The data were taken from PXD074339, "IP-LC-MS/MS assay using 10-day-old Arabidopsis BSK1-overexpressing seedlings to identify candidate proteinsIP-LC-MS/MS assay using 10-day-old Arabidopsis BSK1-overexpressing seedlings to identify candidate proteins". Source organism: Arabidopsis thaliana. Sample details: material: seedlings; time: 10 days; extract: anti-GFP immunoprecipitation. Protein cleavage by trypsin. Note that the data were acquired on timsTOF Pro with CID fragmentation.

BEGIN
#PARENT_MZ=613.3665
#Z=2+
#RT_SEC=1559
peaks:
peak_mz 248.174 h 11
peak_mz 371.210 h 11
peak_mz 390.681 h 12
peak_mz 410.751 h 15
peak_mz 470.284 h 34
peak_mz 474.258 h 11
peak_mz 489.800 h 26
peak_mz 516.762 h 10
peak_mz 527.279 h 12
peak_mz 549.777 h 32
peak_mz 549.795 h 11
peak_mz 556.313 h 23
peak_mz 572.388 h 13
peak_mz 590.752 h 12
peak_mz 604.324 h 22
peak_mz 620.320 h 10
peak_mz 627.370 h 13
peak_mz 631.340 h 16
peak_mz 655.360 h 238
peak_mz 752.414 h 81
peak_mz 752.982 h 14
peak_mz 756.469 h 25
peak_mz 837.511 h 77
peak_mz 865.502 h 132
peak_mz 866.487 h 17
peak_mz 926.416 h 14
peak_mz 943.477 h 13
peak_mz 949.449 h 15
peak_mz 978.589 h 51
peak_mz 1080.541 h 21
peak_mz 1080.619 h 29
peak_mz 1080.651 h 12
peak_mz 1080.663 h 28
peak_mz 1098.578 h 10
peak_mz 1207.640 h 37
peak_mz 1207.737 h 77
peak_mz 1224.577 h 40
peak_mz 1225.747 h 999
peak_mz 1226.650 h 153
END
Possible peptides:
1. RVVDANPLITK (0.99)
Formula: C54H96N16O16
Explained intensity: 70%
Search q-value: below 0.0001
Residues the ladder does not order: R1-D4, A5-N6, T10-K11
Fragment ions:
  756.469 y7
  470.284 b4
  655.360 b6
  752.414 b7
  865.502 b8
  978.589 b9
  489.800 b9++
  627.370 a6
  837.511 a8
  1225.747 precursor